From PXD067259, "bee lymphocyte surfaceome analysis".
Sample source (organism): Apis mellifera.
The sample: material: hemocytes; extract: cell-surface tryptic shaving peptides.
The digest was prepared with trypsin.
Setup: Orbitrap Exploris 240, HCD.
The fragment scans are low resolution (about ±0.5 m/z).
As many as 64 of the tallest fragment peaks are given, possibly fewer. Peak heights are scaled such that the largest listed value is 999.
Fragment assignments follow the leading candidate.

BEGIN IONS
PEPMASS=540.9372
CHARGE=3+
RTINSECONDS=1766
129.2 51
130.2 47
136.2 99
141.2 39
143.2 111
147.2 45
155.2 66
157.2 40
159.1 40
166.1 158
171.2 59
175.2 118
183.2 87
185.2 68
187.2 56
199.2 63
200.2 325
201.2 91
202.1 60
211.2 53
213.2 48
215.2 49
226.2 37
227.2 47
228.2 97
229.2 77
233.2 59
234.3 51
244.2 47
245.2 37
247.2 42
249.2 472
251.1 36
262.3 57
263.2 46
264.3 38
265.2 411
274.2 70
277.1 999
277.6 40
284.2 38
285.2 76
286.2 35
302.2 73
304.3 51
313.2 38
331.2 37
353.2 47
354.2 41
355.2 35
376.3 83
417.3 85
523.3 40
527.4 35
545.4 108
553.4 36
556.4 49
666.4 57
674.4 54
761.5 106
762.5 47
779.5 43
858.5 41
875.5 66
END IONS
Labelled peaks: y1 = 175.2, y2 = 304.3, y3 = 417.3, y4 = 545.4, y5 = 674.4, y6 = 761.5, y7 = 875.5, b2 = 228.2, b3 = 285.2, b3 2+ = 143.2, y1-H2O = 157.2, y4-H2O = 527.4, b2-NH3 = 211.2, a2 = 200.2, y6 isotope = 762.5
Top hit: NIGISNFNSEQIER
How sure: 99%
PTMs: none | Elemental formula: C68H109N21O25 | Precursor mass error: -0.4 ppm | Bond coverage: 9 of 13 | Organism: Apis mellifera